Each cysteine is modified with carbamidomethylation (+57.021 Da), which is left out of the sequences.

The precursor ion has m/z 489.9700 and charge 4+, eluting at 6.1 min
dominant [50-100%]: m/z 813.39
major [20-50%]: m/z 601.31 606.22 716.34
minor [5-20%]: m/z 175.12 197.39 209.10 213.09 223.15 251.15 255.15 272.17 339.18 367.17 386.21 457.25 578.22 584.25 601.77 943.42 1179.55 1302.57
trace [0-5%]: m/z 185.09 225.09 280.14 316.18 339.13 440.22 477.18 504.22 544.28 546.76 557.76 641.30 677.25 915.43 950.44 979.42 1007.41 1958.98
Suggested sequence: HIM[+15.9949]GEATSAAHPDGSANPR with a sodium ion in place of a proton (+21.982 Da); the site is not settled
Match probability: 90%
Close rivals: none close
Species: Sordaria macrospora | Precursor neutral mass: 1955.851 Da
What each peak is:
175.12 y1+
185.09 int. PD-CO
209.10 int. AH
213.09 int. PD
223.15 a2+
251.15 b2+
255.15 y2-NH3+
272.17 y2+
280.14 int. AAH
339.13 b6++
367.17 int. SAAH
386.21 y3+
440.22 y4-NH3+
457.25 y4+
504.22 b10++
544.28 y5+
546.76 y11++
601.31 y6+
716.34 y7+
813.39 y8+
943.42 b10-CH4SO+
950.44 y9+
1007.41 b10+
1179.55 y12+

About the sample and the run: Organism: Sordaria macrospora. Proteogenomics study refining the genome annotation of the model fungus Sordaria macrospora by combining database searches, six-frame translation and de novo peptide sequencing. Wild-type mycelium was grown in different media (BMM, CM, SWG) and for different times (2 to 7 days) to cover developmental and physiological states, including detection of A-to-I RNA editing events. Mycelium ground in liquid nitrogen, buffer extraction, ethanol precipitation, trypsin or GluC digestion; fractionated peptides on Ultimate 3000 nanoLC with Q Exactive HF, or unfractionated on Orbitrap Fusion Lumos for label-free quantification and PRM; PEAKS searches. Recorded for this sample: strain: R19027 (wild type); genotype: wild type; genome: PRJNA391581; material: mycelium; time: 7 days; medium: BMM liquid medium; method: trypsin digestion, pH 8. Digestion of the proteins employed trypsin.